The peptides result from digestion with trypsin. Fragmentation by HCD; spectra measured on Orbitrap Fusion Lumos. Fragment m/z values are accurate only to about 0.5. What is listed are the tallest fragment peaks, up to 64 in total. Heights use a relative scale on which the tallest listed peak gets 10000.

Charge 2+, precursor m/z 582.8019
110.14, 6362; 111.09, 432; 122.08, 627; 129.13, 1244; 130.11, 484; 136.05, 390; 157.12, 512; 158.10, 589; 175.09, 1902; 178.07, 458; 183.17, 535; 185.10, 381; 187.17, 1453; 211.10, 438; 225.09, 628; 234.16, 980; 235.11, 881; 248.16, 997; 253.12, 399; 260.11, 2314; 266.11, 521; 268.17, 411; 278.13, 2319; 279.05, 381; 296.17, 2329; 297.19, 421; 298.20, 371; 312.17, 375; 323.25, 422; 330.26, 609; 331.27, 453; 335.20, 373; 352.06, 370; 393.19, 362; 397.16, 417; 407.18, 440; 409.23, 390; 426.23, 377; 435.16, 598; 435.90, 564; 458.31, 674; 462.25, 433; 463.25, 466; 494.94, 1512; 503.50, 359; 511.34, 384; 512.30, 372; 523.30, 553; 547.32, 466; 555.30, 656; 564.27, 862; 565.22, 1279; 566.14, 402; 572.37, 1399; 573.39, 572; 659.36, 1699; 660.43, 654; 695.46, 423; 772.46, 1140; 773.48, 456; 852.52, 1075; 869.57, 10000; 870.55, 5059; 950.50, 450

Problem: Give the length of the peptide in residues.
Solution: Its length is 10 residues.

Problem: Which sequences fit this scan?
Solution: ASHPLSPYHR (99%)

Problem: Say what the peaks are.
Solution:
ion	m/z
immonium H	110.14
immonium Y	136.05
y1-H2O	157.12
y1-NH3	158.10
y1	175.09
a3	268.17
b3-H2O	278.13
b3	296.17
y2	312.17
y5 2+	330.26
b4	393.19
y3-NH3	458.31
y8-H2O 2+	494.94
y9 2+	547.32
y4-NH3	555.30
y4	572.37
y4 M+1	573.39
y5	659.36
y5 M+1	660.43
y6	772.46
y6 M+1	773.48
y7-NH3	852.52
y7	869.57
y7 M+1	870.55

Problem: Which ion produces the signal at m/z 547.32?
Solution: The signal at m/z 547.32 is annotated y9 2+: the last 9 residues (SHPLSPYHR), charge 2+.

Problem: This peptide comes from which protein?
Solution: Ribosomal protein L11, putative (30M24.135, Q586R9), residues 271 to 280.